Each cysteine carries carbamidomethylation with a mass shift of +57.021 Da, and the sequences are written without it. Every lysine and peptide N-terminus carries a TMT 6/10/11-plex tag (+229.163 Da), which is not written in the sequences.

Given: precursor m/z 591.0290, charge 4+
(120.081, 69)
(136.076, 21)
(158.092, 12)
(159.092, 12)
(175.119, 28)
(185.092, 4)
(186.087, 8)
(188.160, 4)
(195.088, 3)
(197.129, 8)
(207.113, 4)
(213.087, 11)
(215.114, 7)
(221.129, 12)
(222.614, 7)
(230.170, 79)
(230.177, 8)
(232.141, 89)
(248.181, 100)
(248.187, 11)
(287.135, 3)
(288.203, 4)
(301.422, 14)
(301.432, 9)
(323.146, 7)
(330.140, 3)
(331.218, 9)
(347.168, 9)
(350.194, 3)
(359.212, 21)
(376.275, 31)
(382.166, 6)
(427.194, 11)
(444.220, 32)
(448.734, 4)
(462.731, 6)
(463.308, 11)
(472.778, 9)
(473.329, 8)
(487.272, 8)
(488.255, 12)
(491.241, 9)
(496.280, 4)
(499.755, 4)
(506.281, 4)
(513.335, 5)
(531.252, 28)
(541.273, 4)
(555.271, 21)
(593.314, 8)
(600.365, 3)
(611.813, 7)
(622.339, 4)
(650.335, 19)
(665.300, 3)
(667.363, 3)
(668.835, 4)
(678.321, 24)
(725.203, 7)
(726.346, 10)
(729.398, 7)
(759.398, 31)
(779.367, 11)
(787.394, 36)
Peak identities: 232.141 (y2) | 230.170 (intact tag) | 120.081 (imm(F)) | 787.394 (b5) | 444.220 (y4) | 759.398 (a5) | 531.252 (y5) | 175.119 (y1) | 678.321 (y6) | 555.271 (b8++) | 359.212 (b1) | 650.335 (b4) | 158.092 (y1-NH3) | 213.087 (internal-PD) | 779.367 (y7) | 427.194 (y4-NH3) | 726.346 (b11++) | 347.168 (y3) | 331.218 (a1) | 491.241 (b7++) | 593.314 (b3) | 186.087 (internal-GQ) | 323.146 (internal-HGQ) | 222.614 (y4++) | 611.813 (b9++) | 215.114 (y2-NH3) | 462.731 (b6++) | 622.339 (a4) | 506.281 (b2) | 668.835 (b10++) | 185.092 (internal-SP) | 195.088 (internal-GH) | 330.140 (y3-NH3)
Leading candidate: EFSGHHGQINDMTFSPDGR
Estimated probability: 0.99
Competing matches: nothing close
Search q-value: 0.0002 | Organism: Mus musculus | Precursor neutral mass: 2360.087 Da | Order not fixed by the main ion series: none

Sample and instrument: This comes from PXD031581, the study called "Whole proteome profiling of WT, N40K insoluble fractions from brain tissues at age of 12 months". The origin of the sample is Mus musculus. Hippocampus extracted with RIPA; insoluble pellet in 8 M urea/2% SDS, in-gel digestion, TMT labeling, basic pH RP-HPLC into 80 fractions, 2.5 h C18 nanoLC gradient, Q Exactive HF data-dependent MS/MS. Conditions of this sample: run type: fraction series; material: hippocampus; time: 12 months of age; extract: RIPA-insoluble fraction (8 M urea, 2% SDS); tmt mix: wild type and N40K transgenic; fraction: 33. Protease: trypsin. The instrument was Q Exactive HF, and the fragmentation method was HCD.